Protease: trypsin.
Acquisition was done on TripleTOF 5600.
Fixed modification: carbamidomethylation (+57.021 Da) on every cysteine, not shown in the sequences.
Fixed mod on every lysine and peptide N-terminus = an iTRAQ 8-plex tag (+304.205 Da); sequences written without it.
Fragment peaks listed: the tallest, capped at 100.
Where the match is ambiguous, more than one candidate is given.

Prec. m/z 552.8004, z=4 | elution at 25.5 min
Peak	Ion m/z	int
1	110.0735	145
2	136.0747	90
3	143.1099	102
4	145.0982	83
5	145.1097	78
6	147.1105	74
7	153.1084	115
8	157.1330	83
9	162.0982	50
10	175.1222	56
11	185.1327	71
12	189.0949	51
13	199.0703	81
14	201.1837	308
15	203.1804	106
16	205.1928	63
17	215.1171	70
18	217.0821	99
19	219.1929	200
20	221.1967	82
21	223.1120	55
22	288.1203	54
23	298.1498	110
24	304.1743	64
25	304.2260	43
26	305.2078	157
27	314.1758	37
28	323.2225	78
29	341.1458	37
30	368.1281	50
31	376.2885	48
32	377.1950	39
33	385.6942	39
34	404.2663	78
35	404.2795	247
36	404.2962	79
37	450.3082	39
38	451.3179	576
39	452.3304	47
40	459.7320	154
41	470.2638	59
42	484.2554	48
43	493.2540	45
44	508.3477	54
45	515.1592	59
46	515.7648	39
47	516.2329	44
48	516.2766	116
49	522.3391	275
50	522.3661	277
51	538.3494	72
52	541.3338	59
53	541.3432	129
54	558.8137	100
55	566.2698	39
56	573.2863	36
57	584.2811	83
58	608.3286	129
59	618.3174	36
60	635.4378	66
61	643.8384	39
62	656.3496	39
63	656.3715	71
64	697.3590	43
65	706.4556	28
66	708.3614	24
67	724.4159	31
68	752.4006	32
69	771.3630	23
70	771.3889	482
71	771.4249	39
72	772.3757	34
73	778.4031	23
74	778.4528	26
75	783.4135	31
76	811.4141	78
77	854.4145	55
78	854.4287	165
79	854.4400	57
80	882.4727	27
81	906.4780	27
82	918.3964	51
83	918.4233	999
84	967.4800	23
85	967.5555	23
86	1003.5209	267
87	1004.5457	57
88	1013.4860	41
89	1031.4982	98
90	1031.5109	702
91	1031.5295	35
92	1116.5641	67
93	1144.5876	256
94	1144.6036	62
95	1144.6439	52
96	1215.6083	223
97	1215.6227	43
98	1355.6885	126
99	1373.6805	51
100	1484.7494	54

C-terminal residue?
Lysine, i.e. K.

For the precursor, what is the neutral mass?
(m/z − 1.00728) × 4 = 2207.172 Da.

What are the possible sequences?
VHDDM(+15.99)LLAASEALAK, 0.99

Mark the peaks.
110.0735 is immonium H, 199.0703 is internal-SE-H2O, 217.0821 is internal-SE, 288.1203 is internal-ASE, 305.2078 is intact tag, 314.1758 is internal-EAL, 376.2885 is a1, 377.1950 is b4-H2O++, 404.2795 is b1, 451.3179 is y1, 459.7320 is b5++, 515.1592 is internal-HDDM(+15.99), 516.2766 is b6++, 522.3661 is y2, 541.3432 is b2, 608.3286 is b8++, 635.4378 is y3, 643.8384 is b9++, 656.3715 is b3, 706.4556 is y4, 771.3889 is b4, 778.4031 is b12-H2O++, 854.4287 is b5-CH4SO, 918.4233 is b5, 1003.5209 is a6, 1013.4860 is b6-H2O, 1031.5109 is b6, 1144.6036 is b7, 1215.6227 is b8, 1355.6885 is b10-H2O, 1373.6805 is b10, 1484.7494 is b11-H2O